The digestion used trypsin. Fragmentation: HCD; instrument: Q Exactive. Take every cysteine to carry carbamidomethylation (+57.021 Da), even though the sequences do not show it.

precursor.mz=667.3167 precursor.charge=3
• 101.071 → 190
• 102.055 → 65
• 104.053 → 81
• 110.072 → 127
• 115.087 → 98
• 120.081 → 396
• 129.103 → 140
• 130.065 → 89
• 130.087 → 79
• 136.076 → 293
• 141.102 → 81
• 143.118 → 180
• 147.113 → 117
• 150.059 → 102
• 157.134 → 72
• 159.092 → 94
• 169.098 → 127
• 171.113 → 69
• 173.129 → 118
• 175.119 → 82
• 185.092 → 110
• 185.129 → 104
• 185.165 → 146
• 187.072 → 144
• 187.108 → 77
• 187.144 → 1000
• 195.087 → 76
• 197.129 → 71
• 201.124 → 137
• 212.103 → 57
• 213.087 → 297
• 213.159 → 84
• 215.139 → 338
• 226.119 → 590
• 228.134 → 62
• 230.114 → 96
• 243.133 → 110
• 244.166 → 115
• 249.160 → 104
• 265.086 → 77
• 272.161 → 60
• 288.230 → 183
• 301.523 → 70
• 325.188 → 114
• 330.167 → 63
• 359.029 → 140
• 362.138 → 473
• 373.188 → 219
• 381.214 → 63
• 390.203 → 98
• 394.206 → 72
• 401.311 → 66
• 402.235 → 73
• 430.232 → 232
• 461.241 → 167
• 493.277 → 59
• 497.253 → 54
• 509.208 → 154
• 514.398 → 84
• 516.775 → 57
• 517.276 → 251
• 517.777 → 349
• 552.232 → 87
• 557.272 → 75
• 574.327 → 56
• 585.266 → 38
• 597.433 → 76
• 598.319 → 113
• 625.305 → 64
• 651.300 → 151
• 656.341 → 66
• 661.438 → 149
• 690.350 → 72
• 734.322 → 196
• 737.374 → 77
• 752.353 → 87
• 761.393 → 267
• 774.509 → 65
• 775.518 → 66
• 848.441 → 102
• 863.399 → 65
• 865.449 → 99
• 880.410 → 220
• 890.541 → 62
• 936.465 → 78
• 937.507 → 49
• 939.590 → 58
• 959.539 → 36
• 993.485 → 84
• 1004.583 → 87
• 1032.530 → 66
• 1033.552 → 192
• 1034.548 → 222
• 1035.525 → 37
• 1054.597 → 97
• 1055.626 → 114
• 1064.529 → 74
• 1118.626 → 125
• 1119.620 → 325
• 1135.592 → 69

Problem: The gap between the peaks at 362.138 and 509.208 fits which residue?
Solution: Measured gap 147.070 versus residue mass 147.068: a match to phenylalanine (F).

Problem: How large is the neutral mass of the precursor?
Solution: A neutral mass of 1998.928 Da follows from (m/z − 1.00728) × 3.

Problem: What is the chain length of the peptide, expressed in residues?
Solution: It has 18 residues.

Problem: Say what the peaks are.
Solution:
- y1 +M, 150.059
- y2 +D, 265.086
- y3 +P, 362.138
- y4 +F, 509.208
- y6 +PQ, 734.322
- b2 +GH, 195.087
- b5 +NGW, 552.232
- b6 +V, 651.300
- b7 +T, 752.353
- b8 +Q, 880.410
- b9 +I, 993.485
- b9^2+, 497.253
- b10 +A, 1064.529
- b12-NH3^2+, 625.305
- b14-H2O^2+, 737.374
- imm Q, 101.071
- imm M, 104.053
- imm H, 110.072
- imm F, 120.081
- imm W, 159.092

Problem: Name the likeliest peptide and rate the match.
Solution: GHNGWVTQIATTPQFPDM
Estimated confidence: 99%
Lower-ranked matches: none close

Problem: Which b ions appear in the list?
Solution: b2, b5, b6, b7, b8, b9 and b10.

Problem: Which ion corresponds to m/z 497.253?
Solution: m/z 497.253 is due to b9^2+, that is, the first 9 residues (GHNGWVTQI), charge 2+.

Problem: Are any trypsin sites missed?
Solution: Zero.